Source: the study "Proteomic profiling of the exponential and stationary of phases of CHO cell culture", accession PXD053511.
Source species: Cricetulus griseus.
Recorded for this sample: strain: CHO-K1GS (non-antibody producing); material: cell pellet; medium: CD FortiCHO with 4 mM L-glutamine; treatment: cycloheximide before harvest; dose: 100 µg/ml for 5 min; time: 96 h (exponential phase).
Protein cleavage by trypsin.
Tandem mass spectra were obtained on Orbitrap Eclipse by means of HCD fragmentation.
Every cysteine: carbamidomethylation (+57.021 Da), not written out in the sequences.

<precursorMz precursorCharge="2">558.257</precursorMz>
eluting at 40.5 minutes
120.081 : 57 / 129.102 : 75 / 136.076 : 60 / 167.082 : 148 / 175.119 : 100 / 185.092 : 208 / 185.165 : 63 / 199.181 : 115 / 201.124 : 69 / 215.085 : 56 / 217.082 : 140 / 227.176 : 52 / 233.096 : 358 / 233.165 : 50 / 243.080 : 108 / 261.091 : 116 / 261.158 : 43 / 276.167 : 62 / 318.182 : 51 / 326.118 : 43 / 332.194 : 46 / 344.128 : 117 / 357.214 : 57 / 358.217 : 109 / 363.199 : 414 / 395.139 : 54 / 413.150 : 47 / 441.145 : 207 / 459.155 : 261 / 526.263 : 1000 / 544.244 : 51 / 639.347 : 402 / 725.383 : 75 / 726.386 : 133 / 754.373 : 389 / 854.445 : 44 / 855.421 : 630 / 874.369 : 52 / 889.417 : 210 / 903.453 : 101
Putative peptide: EMTDIYSTR 99%
Elemental formula: C46H74N12O18S; Cleavages seen: 7 of 8; Observed mass: 1114.499 Da
Assigned peaks: y1 = 175.119; y2 = 276.167; y3 = 363.199; y4 = 526.263; y5 = 639.347; y6 = 754.373; y7 = 855.421; b2 = 261.091; b2-H2O = 243.080; b3-H2O = 344.128; b4-H2O = 459.155; a2 = 233.096; int. TD = 217.082; imm(Y) = 136.076